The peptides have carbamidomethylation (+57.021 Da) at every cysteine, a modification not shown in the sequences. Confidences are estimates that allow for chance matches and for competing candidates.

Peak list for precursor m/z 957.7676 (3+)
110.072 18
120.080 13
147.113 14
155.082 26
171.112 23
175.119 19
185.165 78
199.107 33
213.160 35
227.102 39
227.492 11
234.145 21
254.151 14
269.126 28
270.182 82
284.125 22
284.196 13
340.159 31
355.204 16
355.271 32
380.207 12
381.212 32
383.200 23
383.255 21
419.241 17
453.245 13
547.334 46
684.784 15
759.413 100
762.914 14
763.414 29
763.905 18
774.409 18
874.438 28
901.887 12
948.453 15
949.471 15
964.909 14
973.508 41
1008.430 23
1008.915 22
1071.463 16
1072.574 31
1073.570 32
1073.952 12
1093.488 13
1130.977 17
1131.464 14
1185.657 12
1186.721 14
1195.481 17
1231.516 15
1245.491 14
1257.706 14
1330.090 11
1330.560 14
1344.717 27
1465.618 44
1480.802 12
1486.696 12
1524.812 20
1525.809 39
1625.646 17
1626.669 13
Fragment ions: y1 = 147.113, y2 = 234.145, y3 = 381.212, y9 = 1071.463, y10 = 1231.516, y11^2 = 684.784, y12 = 1465.618, y13 = 1625.646, y16^2 = 964.909, y17^2 = 1008.430, y18^2 = 1073.952, y19^2 = 1130.977, y20^2 = 1195.481, y23^2 = 1330.090, b2 = 213.160, b3 = 270.182, b14-NH3 = 1486.696, a2 = 185.165, int(IGL) = 284.196, immonium H = 110.072, immonium F = 120.080
Leading candidate: VIGLVENMSGFVCPHCSECTNVFSK, firm, 99%
Modified residues: only the fixed ones; Precursor mass error: -1.7 ppm; Cleavages seen: 15 of 24; Protein: Cytosolic Fe-S cluster assembly factor NUBP2 (NUBP2, Q3MHY6); Location: 184-208; Species: Bos taurus; Neutral mass: 2870.281 Da; Stretches of unproven order: V1-I2, L4-V5, G10-V12, S17-V22

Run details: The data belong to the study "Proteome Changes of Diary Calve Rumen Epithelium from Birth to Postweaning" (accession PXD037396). This sample is of Bos taurus origin. The sample: strain: Holstein; material: rumen epithelium. Digestion of the proteins employed trypsin. Precursors were fragmented using HCD; instrument: Q Exactive HF.